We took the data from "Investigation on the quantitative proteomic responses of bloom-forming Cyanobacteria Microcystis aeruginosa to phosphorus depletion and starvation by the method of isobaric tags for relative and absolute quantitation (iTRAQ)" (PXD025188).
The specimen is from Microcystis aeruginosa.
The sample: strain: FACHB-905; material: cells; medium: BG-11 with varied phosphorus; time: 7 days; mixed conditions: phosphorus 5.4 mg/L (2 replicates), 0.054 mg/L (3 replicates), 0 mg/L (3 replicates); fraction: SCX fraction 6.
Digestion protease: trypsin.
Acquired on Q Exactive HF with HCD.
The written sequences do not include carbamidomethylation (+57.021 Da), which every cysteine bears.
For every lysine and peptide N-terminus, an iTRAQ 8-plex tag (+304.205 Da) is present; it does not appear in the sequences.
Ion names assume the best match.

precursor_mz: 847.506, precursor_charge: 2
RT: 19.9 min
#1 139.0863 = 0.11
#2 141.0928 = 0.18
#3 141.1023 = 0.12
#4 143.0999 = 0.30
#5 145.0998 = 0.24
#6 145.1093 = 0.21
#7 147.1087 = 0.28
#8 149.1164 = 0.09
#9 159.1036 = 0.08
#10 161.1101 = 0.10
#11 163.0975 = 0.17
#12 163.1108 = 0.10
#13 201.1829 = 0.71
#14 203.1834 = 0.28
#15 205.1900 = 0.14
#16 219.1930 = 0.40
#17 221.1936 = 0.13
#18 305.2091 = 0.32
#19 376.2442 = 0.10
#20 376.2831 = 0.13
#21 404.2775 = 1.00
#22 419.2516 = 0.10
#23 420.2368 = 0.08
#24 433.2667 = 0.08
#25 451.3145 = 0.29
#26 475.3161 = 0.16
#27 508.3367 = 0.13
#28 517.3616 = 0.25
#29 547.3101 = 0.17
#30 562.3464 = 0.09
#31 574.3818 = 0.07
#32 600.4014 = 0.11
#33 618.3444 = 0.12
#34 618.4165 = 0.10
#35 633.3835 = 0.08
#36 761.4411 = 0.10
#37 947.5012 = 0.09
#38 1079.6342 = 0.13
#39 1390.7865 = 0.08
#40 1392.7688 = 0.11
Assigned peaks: 451.3145: y1+, 508.3367: y2+, 404.2775: b1+, 475.3161: b2+, 562.3464: b3+, 633.3835: b4+, 761.4411: b5+, 376.2831: a1+, 305.2091: whole tag
Best hit: VASAQGPTGLGK
ID confidence: 0.99
PTMs: only the fixed ones
Formula: C60[13C]14H128N20[15N]2O22
Matched intensity: 30%
Backbone bonds with an ion: 7 of 11
From protein: Photosystem II CP43 reaction center protein (psbC, B0JR68)
Observed mass: 1692.997 Da
Termini: one end was not made by the enzyme
Residues the ladder does not order: G6-L10